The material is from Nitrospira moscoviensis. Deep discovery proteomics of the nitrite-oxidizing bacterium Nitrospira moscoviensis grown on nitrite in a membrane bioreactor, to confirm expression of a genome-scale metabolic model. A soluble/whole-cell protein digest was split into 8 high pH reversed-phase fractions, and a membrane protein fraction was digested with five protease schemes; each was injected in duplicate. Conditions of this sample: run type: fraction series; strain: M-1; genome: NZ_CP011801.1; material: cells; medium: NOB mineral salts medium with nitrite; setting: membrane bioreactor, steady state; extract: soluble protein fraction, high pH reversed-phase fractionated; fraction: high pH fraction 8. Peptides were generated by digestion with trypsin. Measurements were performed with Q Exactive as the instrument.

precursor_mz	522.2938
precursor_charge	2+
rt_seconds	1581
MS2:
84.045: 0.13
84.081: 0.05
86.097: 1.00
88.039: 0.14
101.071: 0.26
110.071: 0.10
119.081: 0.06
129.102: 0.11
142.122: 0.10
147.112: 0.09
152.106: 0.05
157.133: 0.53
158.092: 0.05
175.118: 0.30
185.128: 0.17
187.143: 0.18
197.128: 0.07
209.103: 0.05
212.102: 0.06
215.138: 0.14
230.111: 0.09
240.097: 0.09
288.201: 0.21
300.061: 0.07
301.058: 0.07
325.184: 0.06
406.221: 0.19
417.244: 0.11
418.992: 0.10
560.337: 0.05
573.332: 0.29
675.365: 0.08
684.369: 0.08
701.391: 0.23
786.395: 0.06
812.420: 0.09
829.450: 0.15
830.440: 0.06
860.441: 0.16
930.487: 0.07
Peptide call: LTQQGVELR
Confidence: confident
PTMs: none
Molecular formula: C44H78N14O15
Precursor error: -3.9 ppm
Residues whose order the peaks leave open: L1-T2, G5-V6
Ion assignments:
84.045 → imm. E-H2O
86.097 → imm. L/I
101.071 → imm. Q
158.092 → y1-NH3
175.118 → y1
187.143 → a2
197.128 → b2-H2O
212.102 → internal-TQ-H2O
215.138 → b2
230.111 → internal-TQ
288.201 → y2
325.184 → b3-H2O
406.221 → y7-H2O^2
417.244 → y3
573.332 → y5
684.369 → y6-NH3
701.391 → y6
812.420 → y7-NH3
829.450 → y7